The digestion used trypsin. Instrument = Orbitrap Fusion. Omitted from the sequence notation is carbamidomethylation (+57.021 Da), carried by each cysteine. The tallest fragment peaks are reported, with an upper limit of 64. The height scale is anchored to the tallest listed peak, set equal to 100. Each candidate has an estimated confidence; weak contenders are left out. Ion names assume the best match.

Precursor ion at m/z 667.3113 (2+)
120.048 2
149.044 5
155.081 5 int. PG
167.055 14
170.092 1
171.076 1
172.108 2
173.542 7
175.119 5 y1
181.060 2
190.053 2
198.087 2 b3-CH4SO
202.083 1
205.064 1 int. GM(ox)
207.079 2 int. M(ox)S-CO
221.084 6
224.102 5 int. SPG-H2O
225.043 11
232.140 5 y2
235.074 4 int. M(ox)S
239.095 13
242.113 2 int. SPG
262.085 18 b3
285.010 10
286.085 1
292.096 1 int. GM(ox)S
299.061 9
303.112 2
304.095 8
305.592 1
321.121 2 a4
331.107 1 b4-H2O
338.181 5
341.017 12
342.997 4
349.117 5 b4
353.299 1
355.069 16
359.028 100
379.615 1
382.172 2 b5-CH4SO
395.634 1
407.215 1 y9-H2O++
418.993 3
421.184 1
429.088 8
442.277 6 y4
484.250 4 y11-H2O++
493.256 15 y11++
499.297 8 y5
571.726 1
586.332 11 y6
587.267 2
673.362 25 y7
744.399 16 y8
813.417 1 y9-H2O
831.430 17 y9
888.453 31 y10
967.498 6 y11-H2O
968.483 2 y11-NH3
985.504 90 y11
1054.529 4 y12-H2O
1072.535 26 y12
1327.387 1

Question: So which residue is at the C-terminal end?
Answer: Arginine, R.

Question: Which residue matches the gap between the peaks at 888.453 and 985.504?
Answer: The step is 97.051; proline (P) has residue mass 97.053 and matches it.

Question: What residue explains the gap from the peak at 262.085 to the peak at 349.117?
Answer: Observed difference: 87.032. Matching residue: serine (S). Residue mass: 87.032.

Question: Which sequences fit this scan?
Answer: {"GGM(ox)SPGSASSGPLGR": "99%"}

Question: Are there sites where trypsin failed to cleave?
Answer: Missed cleavages: none.